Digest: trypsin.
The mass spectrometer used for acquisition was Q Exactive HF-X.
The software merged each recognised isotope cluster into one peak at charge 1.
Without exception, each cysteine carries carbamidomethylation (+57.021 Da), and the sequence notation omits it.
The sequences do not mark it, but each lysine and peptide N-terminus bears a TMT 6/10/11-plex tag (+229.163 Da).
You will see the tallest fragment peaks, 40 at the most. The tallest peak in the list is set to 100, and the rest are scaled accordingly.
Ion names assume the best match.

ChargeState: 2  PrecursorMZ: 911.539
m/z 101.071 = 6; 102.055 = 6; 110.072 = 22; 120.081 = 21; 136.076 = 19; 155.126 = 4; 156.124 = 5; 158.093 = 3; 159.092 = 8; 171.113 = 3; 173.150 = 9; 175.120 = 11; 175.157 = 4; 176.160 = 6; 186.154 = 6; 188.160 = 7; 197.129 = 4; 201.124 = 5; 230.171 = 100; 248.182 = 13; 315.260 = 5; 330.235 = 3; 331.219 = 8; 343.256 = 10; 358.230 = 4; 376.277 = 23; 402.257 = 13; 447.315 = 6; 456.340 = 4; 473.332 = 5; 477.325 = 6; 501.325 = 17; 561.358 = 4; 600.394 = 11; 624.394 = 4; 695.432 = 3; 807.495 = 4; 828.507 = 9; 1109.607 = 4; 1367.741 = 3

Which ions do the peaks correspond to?
102.06 → imm(E)
120.08 → imm(F)
230.17 → cleaved tag
331.22 → b_1+
376.28 → y_1+
402.26 → b_2+
473.33 → a_3+
477.33 → y_2+
501.33 → b_3+
600.39 → b_4+
624.39 → y_3+
695.43 → y_4+
828.51 → b_6+
1109.61 → y_8+

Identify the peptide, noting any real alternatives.
  TAVVIDLGEAFTK (confident, 99%)

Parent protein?
Actin-related protein 10 (ACTR10, Q9NZ32), residues 14 to 26.

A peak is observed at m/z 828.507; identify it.
m/z 828.507: b_6+, the first 6 residues (TAVVID), charge 1+.

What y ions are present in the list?
y1, y2, y3, y4 and y8.